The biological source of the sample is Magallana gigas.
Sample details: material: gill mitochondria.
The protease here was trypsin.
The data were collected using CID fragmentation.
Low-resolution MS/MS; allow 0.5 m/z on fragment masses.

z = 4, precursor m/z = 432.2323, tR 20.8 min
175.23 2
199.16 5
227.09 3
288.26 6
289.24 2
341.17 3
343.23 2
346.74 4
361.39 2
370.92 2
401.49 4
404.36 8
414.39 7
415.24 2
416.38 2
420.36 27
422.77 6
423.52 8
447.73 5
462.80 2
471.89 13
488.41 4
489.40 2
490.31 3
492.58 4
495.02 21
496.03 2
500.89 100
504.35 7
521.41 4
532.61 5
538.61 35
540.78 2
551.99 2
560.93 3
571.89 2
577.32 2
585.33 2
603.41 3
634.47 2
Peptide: IINKDTVDRNESPPK
Reliability: confident, 99%
Modifications: none | Mass error: -3.2 ppm | Explained intensity: 57% | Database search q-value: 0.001 | Measured neutral mass: 1724.900 Da | Stretches of unproven order: N3-K4, T6-V7, D8-K15
Fragment ions: 471.89 y8++ | 571.89 y10++ | 420.36 y11+++ | 500.89 y13+++ | 538.61 y14+++ | 199.16 a2